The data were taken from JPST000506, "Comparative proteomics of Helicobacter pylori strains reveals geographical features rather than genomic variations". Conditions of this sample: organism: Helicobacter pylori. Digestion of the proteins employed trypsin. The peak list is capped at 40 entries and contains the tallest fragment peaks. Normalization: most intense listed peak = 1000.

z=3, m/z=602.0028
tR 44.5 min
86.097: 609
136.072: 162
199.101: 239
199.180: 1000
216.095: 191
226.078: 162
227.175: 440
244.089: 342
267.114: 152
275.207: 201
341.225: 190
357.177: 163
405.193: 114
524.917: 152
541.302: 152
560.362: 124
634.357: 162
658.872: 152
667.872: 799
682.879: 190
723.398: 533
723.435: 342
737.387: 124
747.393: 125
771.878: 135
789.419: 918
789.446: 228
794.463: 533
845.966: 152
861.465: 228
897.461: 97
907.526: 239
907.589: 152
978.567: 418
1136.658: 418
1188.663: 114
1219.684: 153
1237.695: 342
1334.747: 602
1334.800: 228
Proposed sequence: IINEPTSAALAYGLDKK - confident, 99%
Elemental formula: C81H134N20O26 | Calculated monoisotopic mass: 1802.9778 Da | Matched intensity: 62% | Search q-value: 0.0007 | Neutral mass: 1802.987 Da | Order taken from the database: T6-A8, L10-A11, Y12-D15
Assignments:
| m/z | ion |
|---|---|
| 275.207 | y(2) |
| 723.398 | y(6) |
| 907.526 | y(8) |
| 978.567 | y(9) |
| 1237.695 | y(12) |
| 1334.747 | y(13) |
| 667.872 | y(13)^2 |
| 789.419 | y(15)^2 |
| 845.966 | y(16)^2 |
| 227.175 | b(2) |
| 341.225 | b(3) |
| 897.461 | b(9) |
| 1219.684 | y(12)-H2O |
| 658.872 | y(13)-H2O^2 |
| 737.387 | b(7)-H2O |
| 199.180 | a(2) |
| 357.177 | internal INE |
| 541.302 | internal PTSAAL |
| 86.097 | immonium L/I |